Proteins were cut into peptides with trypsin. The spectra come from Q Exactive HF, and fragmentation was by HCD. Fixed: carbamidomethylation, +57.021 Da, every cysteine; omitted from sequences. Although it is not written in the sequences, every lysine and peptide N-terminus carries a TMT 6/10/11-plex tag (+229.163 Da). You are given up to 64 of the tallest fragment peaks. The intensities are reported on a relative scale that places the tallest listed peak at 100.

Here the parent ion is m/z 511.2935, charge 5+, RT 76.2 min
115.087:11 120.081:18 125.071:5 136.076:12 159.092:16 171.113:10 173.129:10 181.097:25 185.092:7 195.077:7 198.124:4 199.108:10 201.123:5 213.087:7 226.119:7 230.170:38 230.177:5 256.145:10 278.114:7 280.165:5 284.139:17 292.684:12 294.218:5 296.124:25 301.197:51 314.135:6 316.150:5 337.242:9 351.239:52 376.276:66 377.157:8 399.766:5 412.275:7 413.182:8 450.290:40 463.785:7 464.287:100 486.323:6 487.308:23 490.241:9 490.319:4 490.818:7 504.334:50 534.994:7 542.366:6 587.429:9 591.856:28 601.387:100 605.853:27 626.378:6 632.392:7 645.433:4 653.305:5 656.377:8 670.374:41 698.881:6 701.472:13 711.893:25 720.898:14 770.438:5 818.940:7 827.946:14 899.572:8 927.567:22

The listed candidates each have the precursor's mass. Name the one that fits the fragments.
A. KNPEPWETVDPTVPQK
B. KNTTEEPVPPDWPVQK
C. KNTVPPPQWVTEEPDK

A
Matching b and y ions: 16 for A, 6 for B and 5 for C.

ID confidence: near certain
Fragment annotation: 376.276 y1 +K; 504.334 y2 +Q; 601.387 y3 +P; 301.197 y3^2+; 587.429 b1 +K; 294.218 b1^2+; 701.472 b2 +N; 351.239 b2^2+; 399.766 b3^2+ +P; 927.567 b4 +E; 464.287 b4^2+; 605.853 b6^2+ +PW; 670.374 b7^2+ +E; 720.898 b8^2+ +T; 770.438 b9^2+ +V; 827.946 b10^2+ +D; 486.323 y2-H2O; 487.308 y2-NH3; 292.684 y3-NH3^2+; 711.893 b8-H2O^2+; 818.940 b10-H2O^2+; 899.572 a4; 171.113 int(PT-CO); 173.129 int(TV-CO); 181.097 int(PT-H2O); 185.092 int(DP-CO); 198.124 int(PQ-CO); 199.108 int(PT); 201.123 int(TV); 213.087 int(DP); 226.119 int(PQ); 256.145 int(PW-CO); 284.139 int(PW); 296.124 int(DPT-H2O); 314.135 int(DPT); 316.150 int(TVD); 413.182 int(EPW); 159.092 imm(W); 230.170 cleaved tag